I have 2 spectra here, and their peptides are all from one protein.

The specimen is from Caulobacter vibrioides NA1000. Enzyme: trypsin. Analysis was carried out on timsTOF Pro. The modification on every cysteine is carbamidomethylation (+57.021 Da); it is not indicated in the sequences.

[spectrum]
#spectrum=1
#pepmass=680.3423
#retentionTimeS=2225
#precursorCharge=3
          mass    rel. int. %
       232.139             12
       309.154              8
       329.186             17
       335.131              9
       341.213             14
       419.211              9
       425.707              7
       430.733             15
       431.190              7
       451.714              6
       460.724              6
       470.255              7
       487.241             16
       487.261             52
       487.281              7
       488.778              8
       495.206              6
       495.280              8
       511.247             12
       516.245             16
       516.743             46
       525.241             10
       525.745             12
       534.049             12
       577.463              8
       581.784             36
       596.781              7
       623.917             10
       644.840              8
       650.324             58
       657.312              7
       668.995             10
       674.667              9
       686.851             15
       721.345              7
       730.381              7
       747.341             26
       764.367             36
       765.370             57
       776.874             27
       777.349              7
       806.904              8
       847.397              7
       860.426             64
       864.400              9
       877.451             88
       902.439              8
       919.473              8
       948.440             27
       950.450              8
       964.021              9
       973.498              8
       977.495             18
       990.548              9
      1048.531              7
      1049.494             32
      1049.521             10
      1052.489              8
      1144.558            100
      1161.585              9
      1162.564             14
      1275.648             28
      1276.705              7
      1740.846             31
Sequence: NALDKDYQTILNYGTPGR, 99%
Ions assigned: 1144.558 -> b10-H2O, 877.451 -> y8, 860.426 -> y8-NH3, 650.324 -> y6, 487.261 -> y5, 516.743 -> b9-NH3++, 764.367 -> y7, 581.784 -> b10++, 1049.494 -> b9, 1740.846 -> y15, 1275.648 -> b11, 776.874 -> b13++, 948.440 -> b8, 747.341 -> y7-NH3, 329.186 -> y3, 516.245 -> b9-H2O++, 1162.564 -> b10, 525.745 -> b9++ iso1, 232.139 -> y2, 525.241 -> b9++, 335.131 -> int NYG, 990.548 -> y9, 674.667 -> precursor-NH3+++, 973.498 -> y9-NH3, 847.397 -> b15-NH3++, 657.312 -> b6

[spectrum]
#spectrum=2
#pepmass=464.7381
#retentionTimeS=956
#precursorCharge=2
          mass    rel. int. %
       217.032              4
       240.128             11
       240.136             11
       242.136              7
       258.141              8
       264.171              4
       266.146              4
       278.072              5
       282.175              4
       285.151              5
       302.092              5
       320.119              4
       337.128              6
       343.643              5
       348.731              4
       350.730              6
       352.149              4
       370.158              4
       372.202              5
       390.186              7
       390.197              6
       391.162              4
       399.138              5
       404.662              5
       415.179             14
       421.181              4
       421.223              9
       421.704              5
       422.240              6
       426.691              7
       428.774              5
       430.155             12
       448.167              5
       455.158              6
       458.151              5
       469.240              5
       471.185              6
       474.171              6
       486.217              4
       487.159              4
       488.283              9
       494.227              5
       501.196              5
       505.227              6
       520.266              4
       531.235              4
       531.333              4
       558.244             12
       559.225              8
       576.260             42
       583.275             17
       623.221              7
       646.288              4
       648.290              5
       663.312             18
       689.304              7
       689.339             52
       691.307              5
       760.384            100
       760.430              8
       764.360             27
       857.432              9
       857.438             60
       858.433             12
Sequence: APALADDQK, 99%
Ions assigned: 760.384 -> y7, 857.438 -> y8, 689.339 -> y6, 576.260 -> y5, 764.360 -> b8-H2O, 583.275 -> int PALADD, 415.179 -> int LADD, 430.155 -> int ADDQ, 558.244 -> y5-H2O, 240.136 -> b3, 258.141 -> y2-NH3, 390.197 -> y3, 505.227 -> y4

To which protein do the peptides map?
Vitamin B12 receptor (CCNA_01826, A0A0H3C7I0).

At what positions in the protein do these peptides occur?
APALADDQK (18-26), NALDKDYQTILNYGTPGR (623-640).

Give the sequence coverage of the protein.
27/650 residues (4%).